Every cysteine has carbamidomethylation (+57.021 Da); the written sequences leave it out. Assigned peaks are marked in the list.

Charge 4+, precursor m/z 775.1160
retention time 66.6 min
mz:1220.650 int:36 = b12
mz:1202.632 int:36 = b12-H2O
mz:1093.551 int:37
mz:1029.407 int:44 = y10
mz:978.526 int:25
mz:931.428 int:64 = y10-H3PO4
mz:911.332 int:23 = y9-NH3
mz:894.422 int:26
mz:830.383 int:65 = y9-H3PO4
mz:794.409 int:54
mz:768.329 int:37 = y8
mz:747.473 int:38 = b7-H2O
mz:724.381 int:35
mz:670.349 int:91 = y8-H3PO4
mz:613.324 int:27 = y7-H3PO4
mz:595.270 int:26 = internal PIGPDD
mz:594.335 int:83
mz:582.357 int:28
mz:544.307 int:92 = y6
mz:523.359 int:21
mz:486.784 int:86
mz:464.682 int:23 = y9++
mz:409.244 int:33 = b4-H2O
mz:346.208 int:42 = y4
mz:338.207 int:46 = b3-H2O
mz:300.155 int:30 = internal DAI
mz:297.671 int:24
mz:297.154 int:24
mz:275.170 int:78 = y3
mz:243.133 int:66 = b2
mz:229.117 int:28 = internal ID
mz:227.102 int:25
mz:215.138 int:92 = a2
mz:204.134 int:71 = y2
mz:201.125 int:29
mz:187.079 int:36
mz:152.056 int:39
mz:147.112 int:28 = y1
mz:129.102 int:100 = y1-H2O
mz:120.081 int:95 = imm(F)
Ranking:
1. ELLAKPIGPDDAIDALSSDFTCGS[Phospho]PTAAGK 90%
Modified residues: phosphorylation on S24 | Theoretical neutral mass: 3096.4363 Da | Bonds covered: 10 of 29

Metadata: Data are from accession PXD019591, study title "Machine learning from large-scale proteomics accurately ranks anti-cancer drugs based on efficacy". Material from Homo sapiens was analysed. Sample details: material: cancer cell line. Proteolysis: trypsin. The instrument was Q Exactive Plus.